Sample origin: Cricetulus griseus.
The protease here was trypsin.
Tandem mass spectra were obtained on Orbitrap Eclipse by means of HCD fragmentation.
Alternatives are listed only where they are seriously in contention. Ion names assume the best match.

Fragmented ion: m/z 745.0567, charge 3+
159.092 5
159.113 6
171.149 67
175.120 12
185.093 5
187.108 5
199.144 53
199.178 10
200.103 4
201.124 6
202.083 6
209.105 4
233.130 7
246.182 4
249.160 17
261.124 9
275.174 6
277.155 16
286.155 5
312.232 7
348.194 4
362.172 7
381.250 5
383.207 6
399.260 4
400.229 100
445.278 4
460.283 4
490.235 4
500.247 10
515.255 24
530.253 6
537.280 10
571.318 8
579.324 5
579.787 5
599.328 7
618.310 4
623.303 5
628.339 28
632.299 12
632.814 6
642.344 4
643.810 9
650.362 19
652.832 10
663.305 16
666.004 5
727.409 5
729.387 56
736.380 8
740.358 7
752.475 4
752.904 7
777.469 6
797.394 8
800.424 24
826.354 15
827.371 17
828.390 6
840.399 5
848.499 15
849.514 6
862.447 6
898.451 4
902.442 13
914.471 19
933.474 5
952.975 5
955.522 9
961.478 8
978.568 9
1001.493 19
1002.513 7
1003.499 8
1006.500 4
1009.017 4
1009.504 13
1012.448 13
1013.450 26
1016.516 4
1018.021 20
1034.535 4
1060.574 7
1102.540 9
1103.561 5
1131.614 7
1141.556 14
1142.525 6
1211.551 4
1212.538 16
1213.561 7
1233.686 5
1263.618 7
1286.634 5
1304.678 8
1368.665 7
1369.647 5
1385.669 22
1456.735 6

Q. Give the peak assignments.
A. 171.149 a(2), 175.120 y(1), 199.144 b(2), 201.124 internal LS, 202.083 internal SN, 209.105 internal HA, 286.155 y(2)-17, 312.232 b(3), 381.250 b(4)-18, 383.207 y(3)-17, 399.260 b(4), 400.229 y(3), 515.255 y(4), 628.339 y(5), 729.387 y(6), 752.904 b(15)(2+), 777.469 b(7), 797.394 y(15)(2+), 800.424 y(7), 848.499 b(8), 914.471 y(8), 952.975 y(18)-17(2+), 961.478 y(18)(2+), 1001.493 y(9), 1009.017 y(19)-18(2+), 1009.504 y(19)-17(2+), 1018.021 y(19)(2+), 1060.574 b(10), 1102.540 y(10), 1131.614 b(11), 1368.665 y(13)-17, 1385.669 y(13)

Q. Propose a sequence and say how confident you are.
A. VVLSLQHAPDATSNATLDPQR - near certain

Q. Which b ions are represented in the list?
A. b2, b3, b4, b7, b8, b10, b11 and b15.